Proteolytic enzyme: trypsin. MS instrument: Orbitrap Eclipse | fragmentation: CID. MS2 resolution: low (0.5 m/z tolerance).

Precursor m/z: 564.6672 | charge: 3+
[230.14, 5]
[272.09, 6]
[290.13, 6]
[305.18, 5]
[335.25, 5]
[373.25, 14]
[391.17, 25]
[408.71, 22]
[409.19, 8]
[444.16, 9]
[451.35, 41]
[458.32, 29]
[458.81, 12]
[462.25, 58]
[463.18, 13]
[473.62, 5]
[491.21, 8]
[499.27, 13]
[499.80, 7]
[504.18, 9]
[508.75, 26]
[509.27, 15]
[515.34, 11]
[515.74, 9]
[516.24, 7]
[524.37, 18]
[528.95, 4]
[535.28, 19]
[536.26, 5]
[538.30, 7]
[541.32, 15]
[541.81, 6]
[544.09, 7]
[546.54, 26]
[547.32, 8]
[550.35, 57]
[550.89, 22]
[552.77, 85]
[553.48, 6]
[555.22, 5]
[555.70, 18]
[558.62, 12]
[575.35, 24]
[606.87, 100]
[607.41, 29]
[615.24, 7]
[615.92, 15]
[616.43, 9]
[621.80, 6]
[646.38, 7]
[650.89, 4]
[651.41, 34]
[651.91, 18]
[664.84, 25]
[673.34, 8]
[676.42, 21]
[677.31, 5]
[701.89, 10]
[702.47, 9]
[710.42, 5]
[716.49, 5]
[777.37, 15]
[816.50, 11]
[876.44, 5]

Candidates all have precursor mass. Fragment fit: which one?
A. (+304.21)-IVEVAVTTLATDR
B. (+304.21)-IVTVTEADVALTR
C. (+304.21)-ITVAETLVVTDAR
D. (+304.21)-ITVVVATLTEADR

A; (+304.21)-IVEVAVTTLATDR. Matched b and y fragment ions: 9 for A, 1 for B, 1 for C and 3 for D.

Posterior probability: 0.99
Fragment annotation:
272.09,y2-H2O
290.13,y2
373.25,y3-H2O or b4^2+
391.17,y3
458.32,b6^2+
462.25,y4
463.18,y4 isotope
499.80,b7-H2O^2+
508.75,b7^2+
550.35,b8-H2O^2+
575.35,y5
606.87,b9-H2O^2+
615.92,b9^2+
646.38,b3
651.41,b10^2+
676.42,y6
677.31,y6 isotope
701.89,b11^2+
777.37,y7
816.50,b5
876.44,y8